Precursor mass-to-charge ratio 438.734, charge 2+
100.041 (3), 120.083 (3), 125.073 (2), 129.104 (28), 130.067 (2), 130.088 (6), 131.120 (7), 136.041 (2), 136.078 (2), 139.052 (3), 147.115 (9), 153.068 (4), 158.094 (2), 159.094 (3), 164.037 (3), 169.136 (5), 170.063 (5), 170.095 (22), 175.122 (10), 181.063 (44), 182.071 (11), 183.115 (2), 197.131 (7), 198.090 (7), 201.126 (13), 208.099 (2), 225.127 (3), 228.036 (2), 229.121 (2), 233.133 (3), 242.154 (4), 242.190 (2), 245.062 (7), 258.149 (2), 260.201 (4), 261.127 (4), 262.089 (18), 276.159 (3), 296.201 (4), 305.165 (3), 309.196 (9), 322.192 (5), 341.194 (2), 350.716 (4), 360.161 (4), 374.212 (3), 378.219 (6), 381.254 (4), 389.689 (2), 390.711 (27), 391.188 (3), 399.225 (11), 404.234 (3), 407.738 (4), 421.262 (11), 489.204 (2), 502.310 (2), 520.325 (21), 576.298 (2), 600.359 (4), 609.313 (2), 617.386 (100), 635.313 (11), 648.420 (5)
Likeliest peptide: LQPFDEK [90%]
PTMs: none; Formula: C40H61N9O13; Matched intensity: 14%; Bond coverage: 4 of 6; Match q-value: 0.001; Species: Brochothrix thermosphacta
Identified fragments:
  147.115 y1
  276.159 y2
  391.188 y3
  635.313 y5
  242.154 b2
  129.104 y1-H2O
  130.088 y1-NH3
  258.149 y2-H2O
  225.127 b2-NH3
  120.083 immonium F

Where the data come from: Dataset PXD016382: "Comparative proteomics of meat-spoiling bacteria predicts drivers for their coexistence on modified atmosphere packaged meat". Experimental condition: material: bacterial cells; medium: meat simulation medium; time: exponential growth phase. enzyme=trypsin. Fragmentation was carried out by HCD, with Q Exactive HF-X as the instrument.